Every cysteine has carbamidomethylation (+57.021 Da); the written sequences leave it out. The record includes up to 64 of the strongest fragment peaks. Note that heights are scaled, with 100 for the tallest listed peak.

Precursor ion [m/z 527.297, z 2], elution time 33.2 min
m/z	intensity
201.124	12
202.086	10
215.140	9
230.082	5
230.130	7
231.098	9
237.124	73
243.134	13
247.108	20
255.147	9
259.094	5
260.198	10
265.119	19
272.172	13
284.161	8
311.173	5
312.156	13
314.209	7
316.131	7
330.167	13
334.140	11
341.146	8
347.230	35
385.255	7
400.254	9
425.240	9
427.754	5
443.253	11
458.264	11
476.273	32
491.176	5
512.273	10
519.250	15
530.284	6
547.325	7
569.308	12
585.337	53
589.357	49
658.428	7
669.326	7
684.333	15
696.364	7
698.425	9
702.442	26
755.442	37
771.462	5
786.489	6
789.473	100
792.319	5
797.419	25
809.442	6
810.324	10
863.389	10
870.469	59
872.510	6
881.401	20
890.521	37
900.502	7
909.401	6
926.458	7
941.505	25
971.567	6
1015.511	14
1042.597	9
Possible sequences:
* YTSIIESLK - 99%
PTMs: none; Theoretical neutral mass: 1052.5754 Da; Share of listed intensity explained: 50%; Bond coverage: 7 of 8; From protein: Uncharacterized protein LOC113520269 (LOC113520269, A0ABM3MSH6); Position in protein: 139-147; Order not shown by the fragments: L8-K9
Peaks accounted for: 201.124 SI internal, 215.140 IE-CO internal, 230.130 y4-NH3++, 237.124 a2, 243.134 IE internal, 247.108 b2-H2O, 260.198 y2, 265.119 b2, 312.156 IES-H2O internal, 314.209 SII internal, 330.167 IES internal, 334.140 b3-H2O, 347.230 y3, 443.253 SIIE internal, 458.264 y4-H2O, 476.273 y4, 589.357 y5, 702.442 y6, 771.462 y7-H2O, 789.473 y7, 872.510 y8-H2O, 890.521 y8

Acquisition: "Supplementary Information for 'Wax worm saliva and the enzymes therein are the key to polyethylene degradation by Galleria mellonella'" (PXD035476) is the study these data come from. Origin (species): Galleria mellonella. The study asks whether wax worm (Galleria mellonella larva) saliva and its enzymes oxidize and depolymerize polyethylene. Saliva proteins were profiled by shotgun proteomics, and fractions from size exclusion and ion exchange chromatography were analysed to narrow down candidate oxidases. The protease here was trypsin. Analysis was carried out on Q Exactive HF.